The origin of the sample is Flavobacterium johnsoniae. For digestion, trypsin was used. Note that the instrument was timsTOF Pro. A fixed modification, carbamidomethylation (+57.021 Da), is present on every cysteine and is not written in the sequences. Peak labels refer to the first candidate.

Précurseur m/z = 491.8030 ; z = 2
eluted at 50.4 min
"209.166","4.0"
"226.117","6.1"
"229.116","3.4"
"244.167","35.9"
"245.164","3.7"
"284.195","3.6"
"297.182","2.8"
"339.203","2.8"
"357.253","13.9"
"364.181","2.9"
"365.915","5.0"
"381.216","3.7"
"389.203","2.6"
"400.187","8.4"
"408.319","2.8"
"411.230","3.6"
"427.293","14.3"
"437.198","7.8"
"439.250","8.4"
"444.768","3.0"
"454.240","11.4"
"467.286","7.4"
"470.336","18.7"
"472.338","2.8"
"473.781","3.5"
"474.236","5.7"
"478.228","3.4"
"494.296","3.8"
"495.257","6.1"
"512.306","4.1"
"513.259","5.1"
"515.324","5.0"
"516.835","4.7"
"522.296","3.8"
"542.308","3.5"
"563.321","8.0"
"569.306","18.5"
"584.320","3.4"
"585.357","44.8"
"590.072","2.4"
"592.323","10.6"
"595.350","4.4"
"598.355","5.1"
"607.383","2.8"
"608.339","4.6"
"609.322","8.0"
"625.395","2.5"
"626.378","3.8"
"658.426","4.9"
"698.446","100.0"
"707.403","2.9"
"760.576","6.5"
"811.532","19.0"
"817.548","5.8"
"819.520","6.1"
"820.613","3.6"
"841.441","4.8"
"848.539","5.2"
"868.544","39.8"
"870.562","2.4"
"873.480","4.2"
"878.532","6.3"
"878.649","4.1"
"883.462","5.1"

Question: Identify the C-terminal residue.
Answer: Lysine, i.e. K.

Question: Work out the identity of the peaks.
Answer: 244.167 -> y2; 357.253 -> y3; 470.336 -> y4; 585.357 -> y5; 698.446 -> y6; 811.532 -> y7; 868.544 -> y8; 513.259 -> b5; 381.216 -> b4-NH3; 495.257 -> b5-H2O; 608.339 -> b6-H2O; 609.322 -> b6-NH3; 284.195 -> int GLL

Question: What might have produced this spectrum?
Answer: NGLLDLLPK
ID confidence: 0.99